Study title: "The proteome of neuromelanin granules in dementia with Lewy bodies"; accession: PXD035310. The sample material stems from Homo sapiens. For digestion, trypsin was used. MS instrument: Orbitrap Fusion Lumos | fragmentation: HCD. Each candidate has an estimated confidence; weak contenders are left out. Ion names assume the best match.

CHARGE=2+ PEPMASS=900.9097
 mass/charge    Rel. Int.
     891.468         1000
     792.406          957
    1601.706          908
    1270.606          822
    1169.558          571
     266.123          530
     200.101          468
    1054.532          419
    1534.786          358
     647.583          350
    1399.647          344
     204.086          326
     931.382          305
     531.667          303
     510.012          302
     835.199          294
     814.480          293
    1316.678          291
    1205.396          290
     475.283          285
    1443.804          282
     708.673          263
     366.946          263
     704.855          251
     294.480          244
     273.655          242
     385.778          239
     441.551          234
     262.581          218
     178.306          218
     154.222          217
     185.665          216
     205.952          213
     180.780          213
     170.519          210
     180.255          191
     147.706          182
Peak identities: y4 = 475.28; y7 = 792.41; y8 = 891.47; y9 = 1054.53; y10 = 1169.56; y11 = 1270.61; y12 = 1399.65; y14 = 1601.71; b2 = 200.10
Candidates, best first:
* AQDSETDYVTTDNLTK, probability 0.99
PTMs: none
Molecular formula: C74H117N19O33
Theoretical neutral mass: 1799.8061 Da
Mass error: -0.7 ppm
Matched intensity: 43%
Cleavages seen: 8 of 15
Protein match: Reticulon-4 (RTN4, Q9NQC3)
Protein positions: 522-537
Precursor neutral mass: 1799.805 Da